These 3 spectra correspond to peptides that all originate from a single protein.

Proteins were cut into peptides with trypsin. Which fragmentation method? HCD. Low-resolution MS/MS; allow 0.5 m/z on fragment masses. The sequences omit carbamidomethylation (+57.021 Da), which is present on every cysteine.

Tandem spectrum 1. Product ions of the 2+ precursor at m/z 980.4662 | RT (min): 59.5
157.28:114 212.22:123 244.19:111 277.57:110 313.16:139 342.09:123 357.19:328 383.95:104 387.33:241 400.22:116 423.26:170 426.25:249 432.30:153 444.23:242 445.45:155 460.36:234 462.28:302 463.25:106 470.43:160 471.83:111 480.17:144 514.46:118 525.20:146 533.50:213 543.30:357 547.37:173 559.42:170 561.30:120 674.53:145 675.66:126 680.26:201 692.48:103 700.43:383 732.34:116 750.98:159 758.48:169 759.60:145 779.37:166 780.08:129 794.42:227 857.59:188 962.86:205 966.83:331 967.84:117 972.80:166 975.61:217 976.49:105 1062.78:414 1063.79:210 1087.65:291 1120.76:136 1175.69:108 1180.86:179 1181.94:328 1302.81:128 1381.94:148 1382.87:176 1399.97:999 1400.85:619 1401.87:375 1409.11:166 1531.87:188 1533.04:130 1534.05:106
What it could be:
* TTGSDVPTNDDVQAGDVLR - 99%
Annotation: 1399.97: y13, 1400.85: y13 isotope, 700.43: y13^2+, 543.30: b6-18, 462.28: b5, 1087.65: y10, 444.23: b5-18, 387.33: y3, 857.59: y8, 559.42: y5, 758.48: y7, 1302.81: y12, 561.30: b6, 157.28: y1-18, 463.25: b5 isotope

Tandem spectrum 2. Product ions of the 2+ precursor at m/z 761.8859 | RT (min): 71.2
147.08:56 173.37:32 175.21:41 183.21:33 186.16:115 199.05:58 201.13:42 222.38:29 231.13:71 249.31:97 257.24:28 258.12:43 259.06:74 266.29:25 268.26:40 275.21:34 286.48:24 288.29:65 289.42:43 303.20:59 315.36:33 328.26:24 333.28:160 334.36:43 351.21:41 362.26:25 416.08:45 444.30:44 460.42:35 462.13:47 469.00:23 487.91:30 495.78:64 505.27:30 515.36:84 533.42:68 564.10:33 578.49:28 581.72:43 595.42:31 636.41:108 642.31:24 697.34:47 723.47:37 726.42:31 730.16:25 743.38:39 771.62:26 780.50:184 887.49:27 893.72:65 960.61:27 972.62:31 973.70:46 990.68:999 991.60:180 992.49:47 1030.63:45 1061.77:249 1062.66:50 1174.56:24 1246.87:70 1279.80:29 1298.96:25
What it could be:
* EFGQAPLGSSFVQR - 99%
Annotation: 990.68: y9, 1061.77: y10, 780.50: y7, 991.60: y9 isotope, 636.41: y5, 249.31: a2, 515.36: b5-18, 1246.87: y12, 533.42: b5, 893.72: y8, 303.20: y2, 1062.66: y10 isotope, 973.70: y9-17, 444.30: b4-18, 175.21: y1, 743.38: b7, 723.47: y6, 972.62: y9-18, 726.42: b7-17, 505.27: a5, 887.49: b9

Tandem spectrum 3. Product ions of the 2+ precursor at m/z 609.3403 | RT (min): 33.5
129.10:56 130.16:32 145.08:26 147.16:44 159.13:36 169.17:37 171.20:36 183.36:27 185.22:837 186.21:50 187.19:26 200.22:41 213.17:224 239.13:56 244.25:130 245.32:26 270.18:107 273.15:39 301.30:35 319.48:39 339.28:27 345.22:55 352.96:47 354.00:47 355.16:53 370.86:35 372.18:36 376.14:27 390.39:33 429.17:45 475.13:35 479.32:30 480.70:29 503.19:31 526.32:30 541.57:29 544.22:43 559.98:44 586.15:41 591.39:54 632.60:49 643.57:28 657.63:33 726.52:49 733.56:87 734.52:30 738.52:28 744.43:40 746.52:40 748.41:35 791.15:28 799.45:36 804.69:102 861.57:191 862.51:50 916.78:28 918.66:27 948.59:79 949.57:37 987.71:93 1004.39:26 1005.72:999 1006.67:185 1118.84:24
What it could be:
* VIGSGATSTVTPK - 99%
Annotation: 1005.72: y11, 185.22: a2, 213.17: b2, 861.57: y9, 1006.67: y11 isotope, 244.25: y2, 270.18: b3, 804.69: y8, 987.71: y11-18, 733.56: y7, 948.59: y10, 129.10: y1-18, 345.22: y3, 862.51: y9 isotope, 147.16: y1, 746.52: a9, 949.57: y10 isotope, 734.52: y7 isotope, 339.28: b4-18

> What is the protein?
Hexagonally packed intermediate-layer surface protein (hpi, P56867).

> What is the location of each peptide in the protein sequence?
TTGSDVPTNDDVQAGDVLR (297-315), EFGQAPLGSSFVQR (410-423), VIGSGATSTVTPK (483-495).

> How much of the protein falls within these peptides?
Residues covered: 46; residues in the protein: 948; coverage: 5%.